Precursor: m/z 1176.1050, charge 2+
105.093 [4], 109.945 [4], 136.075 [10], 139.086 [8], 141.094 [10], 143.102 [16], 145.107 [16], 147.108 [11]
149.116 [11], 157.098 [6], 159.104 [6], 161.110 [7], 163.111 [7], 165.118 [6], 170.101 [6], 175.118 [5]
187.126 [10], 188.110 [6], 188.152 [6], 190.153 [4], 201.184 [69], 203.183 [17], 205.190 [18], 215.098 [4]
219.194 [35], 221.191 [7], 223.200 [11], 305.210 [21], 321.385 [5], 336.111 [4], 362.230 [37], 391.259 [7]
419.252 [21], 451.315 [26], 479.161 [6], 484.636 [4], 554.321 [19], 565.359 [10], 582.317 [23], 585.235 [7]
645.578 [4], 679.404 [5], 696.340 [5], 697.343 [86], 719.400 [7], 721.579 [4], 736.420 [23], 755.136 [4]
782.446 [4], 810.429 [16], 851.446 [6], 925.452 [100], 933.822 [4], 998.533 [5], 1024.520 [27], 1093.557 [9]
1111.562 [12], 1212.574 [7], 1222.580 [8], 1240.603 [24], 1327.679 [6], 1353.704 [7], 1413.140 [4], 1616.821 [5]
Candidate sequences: {"[+304.2054]-GGYDLDVSELFDGNNK[+304.2054]": 0.99}
PTMs: an iTRAQ 8-plex tag on the N-terminus and an iTRAQ 8-plex tag on K16 | Elemental formula: C89[13C]14H159N25[15N]2O35 | Calculated mass: 2350.1902 Da | Error: +2.2 ppm | Share of listed intensity explained: 58% | Order not fixed by the main ion series: none
Annotation:
| m/z | ion |
|---|---|
| 136.075 | Y immonium |
| 305.210 | cleaved tag |
| 362.230 | b1 |
| 391.259 | a2 |
| 419.252 | b2 |
| 451.315 | y1 |
| 554.321 | a3 |
| 565.359 | y2 |
| 582.317 | b3 |
| 679.404 | y3 |
| 697.343 | b4 |
| 719.400 | y4-NH3 |
| 736.420 | y4 |
| 810.429 | b5 |
| 851.446 | y5 |
| 925.452 | b6 |
| 998.533 | y6 |
| 1024.520 | b7 |
| 1093.557 | b8-H2O |
| 1111.562 | b8 |
| 1222.580 | b9-H2O |
| 1240.603 | b9 |
| 1327.679 | y9 |
| 1353.704 | b10 |

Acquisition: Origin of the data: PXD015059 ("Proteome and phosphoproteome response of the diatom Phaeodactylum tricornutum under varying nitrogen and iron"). Taxonomy: Phaeodactylum tricornutum. Experimental condition: material: cells. Digestion enzyme: trypsin. The instrument used was LTQ Orbitrap Velos.